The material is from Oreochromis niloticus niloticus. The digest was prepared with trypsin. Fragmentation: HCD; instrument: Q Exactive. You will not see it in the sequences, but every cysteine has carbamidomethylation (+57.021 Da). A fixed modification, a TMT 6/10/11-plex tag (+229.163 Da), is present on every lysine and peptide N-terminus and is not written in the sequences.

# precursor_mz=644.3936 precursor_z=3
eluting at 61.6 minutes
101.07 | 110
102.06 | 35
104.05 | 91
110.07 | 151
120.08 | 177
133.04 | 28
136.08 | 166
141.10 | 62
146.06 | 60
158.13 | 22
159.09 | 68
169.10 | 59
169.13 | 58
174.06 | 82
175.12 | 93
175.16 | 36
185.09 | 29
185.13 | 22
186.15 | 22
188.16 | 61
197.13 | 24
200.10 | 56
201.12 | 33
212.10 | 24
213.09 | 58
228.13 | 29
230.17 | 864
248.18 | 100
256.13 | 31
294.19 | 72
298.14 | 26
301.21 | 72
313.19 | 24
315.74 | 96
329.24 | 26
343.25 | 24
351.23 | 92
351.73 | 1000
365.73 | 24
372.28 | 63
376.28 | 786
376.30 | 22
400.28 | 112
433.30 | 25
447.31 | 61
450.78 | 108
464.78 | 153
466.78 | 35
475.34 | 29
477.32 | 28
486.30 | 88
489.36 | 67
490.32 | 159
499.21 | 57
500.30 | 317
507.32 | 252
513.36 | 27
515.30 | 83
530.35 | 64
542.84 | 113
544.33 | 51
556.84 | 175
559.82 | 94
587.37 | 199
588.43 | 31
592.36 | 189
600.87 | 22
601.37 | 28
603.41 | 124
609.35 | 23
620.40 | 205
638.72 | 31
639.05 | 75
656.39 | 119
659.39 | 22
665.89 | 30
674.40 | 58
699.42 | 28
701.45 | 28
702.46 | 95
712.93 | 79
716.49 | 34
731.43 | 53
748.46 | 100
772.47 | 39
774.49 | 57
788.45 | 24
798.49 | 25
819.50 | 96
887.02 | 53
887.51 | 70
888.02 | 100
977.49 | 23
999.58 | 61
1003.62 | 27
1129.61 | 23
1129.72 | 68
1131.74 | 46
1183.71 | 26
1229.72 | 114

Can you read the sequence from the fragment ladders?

Given a precursor m/z of 644.3936 and a charge of 3+, the neutral mass equals 1930.159 Da.

y series from the C-terminal end, starting value H2O + H+ (19.018):
y1 376.28: +357.26 = K(+229.16)
y2 507.32: +131.04 = M
y3 620.40: +113.08 = L/I
y4 748.46: +128.06 = Q
y5 819.50: +71.04 = A
y7 1003.62: +184.12 = possibly A + L/I (order not shown)
y9 1229.72: +226.10 = possibly E + P (order not shown)
MH+ minus the last y ion: 701.45 = possibly D + K(+229.16), after taking off the terminal +229.16 (order not shown)

b series, N-terminal end first, starting from the mass of a proton (1.007):
b2 702.46: +701.45 = possibly D + K(+229.16), after taking off the terminal +229.16 (order not shown)
b? 999.58: +297.12 = an open gap
b? 1183.71: +184.13 = possibly A + L/I (order not shown)

Given the precursor mass, the b ion at 999.58 and the y ion at 1003.62 break bonds that are 71.03 apart: A
Given the precursor mass, the b ion at 999.58 and the y ion at 819.50 break bonds that are 113.09 apart: L/I

Result: <gap 701.45><gap 226.10>ALAQLMK, incomplete where a mass is shown. Leu and Ile weigh the same, so both are written L.

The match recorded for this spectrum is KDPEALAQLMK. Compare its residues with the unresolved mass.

The gap of 701.45 is (tmt)-K(tmt)D, calculated 701.448.
The gap of 226.10 is PE, calculated 226.095.
Its calculated mass is 1930.153 Da, and the precursor gives 1930.159.

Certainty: 99%
Identified fragments:
| m/z | ion |
|---|---|
| 376.28 | y1 |
| 507.32 | y2 |
| 620.40 | y3 |
| 748.46 | y4 |
| 819.50 | y5 |
| 1003.62 | y7 |
| 1229.72 | y9 |
| 702.46 | b2 |
| 351.73 | b2++ |
| 464.78 | b4++ |
| 999.58 | b5 |
| 500.30 | b5++ |
| 556.84 | b6++ |
| 1183.71 | b7 |
| 592.36 | b7++ |
| 656.39 | b8++ |
| 712.93 | b9++ |
| 731.43 | y4-NH3 |
| 638.72 | p-NH3+++ |
| 185.09 | DP-CO internal |
| 185.13 | AL internal |
| 200.10 | AQ internal |
| 213.09 | DP internal |
| 298.14 | PEA internal |
| 313.19 | LAQ internal |
| 101.07 | Q immonium |
| 102.06 | E immonium |
| 104.05 | M immonium |
| 230.17 | tag ion |
Probably mixed in: GIIGEVIK (2+), giving b2 400.28, y2 489.36, b3 513.36, y3 588.43, b5 699.42, y5 774.49, b6 798.49